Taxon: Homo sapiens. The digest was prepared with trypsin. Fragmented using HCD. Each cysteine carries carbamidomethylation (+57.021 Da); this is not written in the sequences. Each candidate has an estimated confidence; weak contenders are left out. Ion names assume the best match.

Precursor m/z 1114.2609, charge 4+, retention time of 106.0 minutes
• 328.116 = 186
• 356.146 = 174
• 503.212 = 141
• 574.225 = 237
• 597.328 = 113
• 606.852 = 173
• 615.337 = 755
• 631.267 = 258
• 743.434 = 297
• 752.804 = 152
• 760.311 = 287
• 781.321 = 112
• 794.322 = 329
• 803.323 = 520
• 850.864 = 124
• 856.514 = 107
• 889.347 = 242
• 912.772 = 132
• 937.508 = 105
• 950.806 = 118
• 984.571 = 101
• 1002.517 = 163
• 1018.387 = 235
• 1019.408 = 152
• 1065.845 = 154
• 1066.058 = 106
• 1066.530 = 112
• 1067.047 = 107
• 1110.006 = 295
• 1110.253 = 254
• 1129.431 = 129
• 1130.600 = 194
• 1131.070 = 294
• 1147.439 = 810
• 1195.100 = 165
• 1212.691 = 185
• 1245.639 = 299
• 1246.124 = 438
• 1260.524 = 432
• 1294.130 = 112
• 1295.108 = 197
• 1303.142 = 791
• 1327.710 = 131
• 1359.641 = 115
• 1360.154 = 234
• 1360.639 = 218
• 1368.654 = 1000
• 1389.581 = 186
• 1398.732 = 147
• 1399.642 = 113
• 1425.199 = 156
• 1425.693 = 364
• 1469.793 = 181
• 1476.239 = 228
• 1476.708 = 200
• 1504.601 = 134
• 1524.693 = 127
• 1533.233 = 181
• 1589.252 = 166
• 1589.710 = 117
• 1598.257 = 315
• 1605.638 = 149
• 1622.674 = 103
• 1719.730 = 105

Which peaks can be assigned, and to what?
356.146 (int(PEE)) | 503.212 (b5) | 574.225 (b10 2+) | 597.328 (y5-H2O) | 606.852 (y10 2+) | 615.337 (y5) | 631.267 (b6) | 743.434 (y6) | 752.804 (b13 2+) | 760.311 (b7) | 794.322 (b14-H2O 2+) | 803.323 (b14 2+) | 850.864 (b15-H2O 2+) | 856.514 (y7) | 889.347 (b8) | 912.772 (y23 3+) | 937.508 (y16 2+) | 984.571 (y8) | 1018.387 (b9) | 1066.058 (y18 2+) | 1110.006 (precursor-NH3 4+) | 1110.253 (precursor-NH3 4+ M+1) | 1129.431 (b10-H2O) | 1147.439 (b10) | 1195.100 (y20 2+) | 1212.691 (y10) | 1245.639 (y21 2+) | 1260.524 (b11) | 1294.130 (y22-H2O 2+) | 1303.142 (y22 2+) | 1327.710 (y11) | 1359.641 (y23-H2O 2+) | 1360.154 (y23-NH3 2+) | 1368.654 (y23 2+) | 1389.581 (b12) | 1398.732 (y12) | 1425.199 (y24 2+) | 1425.693 (y24 2+ M+1) | 1469.793 (y13) | 1504.601 (b13) | 1524.693 (y26-NH3 2+) | 1533.233 (y26 2+) | 1589.252 (y27-NH3 2+) | 1605.638 (b14)

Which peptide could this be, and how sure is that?
DSGKDQEEEEIEDTLMDTEEQEEFKAADVEQLKPEEIK [confident, 99%]